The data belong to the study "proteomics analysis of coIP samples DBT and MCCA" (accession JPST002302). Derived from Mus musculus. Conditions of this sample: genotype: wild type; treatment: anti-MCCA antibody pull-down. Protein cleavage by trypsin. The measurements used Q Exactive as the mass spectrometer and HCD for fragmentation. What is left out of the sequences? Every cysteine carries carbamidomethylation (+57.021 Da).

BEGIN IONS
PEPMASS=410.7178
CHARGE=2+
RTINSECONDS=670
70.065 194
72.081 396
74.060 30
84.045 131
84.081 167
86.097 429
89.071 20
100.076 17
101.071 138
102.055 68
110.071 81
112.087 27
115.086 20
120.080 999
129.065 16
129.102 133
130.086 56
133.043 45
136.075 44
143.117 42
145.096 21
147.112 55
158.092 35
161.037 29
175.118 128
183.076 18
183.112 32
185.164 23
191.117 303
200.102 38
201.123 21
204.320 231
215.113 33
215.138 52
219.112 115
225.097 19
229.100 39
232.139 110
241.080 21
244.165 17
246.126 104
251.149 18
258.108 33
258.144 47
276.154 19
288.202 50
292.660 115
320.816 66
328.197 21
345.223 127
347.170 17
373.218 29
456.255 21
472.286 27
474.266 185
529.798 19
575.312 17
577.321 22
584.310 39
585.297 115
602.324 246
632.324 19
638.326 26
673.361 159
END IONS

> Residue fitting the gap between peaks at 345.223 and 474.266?
The gap is 129.043, which matches glutamate (E), residue mass 129.043.

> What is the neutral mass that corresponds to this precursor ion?
It is 819.421 Da, since (m/z − 1.00728) × 2 gives that value.

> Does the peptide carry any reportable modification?
No, none to report.

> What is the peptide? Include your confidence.
FAQELGR (confidence 0.99)

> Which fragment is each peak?
- y1, 175.118
- y2, 232.139
- y3, 345.223
- y4, 474.266
- y5, 602.324
- y6, 673.361
- b2, 219.112
- b3, 347.170
- y1-NH3, 158.092
- y2-NH3, 215.113
- y3-NH3, 328.197
- y4-H2O, 456.255
- y5-H2O, 584.310
- y5-NH3, 585.297
- y5-H2O(2+), 292.660
- a2, 191.117
- internal AQ, 200.102
- internal QE, 258.108
- E-H2O immonium, 84.045
- L/I immonium, 86.097
- Q immonium, 101.071
- E immonium, 102.055
- R-NH3 immonium, 112.087
- F immonium, 120.080

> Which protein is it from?
Striated muscle-specific serine/threonine-protein kinase (Speg, Q62407), residues 499 to 505.